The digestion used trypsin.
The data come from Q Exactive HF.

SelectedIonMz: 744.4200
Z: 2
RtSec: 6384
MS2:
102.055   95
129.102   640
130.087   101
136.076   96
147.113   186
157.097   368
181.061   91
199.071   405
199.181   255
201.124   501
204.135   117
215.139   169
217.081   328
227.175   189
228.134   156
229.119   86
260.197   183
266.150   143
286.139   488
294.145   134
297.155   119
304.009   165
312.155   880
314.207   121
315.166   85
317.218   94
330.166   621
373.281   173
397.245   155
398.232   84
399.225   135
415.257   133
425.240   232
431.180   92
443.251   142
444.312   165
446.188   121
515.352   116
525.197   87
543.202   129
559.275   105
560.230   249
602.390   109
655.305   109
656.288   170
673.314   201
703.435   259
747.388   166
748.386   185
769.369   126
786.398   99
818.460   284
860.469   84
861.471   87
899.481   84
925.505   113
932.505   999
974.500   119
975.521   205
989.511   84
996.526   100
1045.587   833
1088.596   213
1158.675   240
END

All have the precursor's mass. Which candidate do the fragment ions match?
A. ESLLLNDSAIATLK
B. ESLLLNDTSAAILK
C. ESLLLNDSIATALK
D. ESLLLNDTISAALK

Answer: B

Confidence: 0.99
Peak assignments: y9 932.505, b3-18 312.155, y10 1045.587, y1-18 129.102, b3 330.166, int. SL 201.124, b2-18 199.071, b2 217.081, y8 818.460, y7 703.435, int. LL-28 199.181, y11 1158.675, b4-18 425.240, int. LL 227.175, y1 147.113, y2 260.197, y3 373.281, int. LN 228.134, b4 443.251, a4 415.257, int. SLL 314.207, y5 515.352, y6 602.390, y1-17 130.087, a1 102.055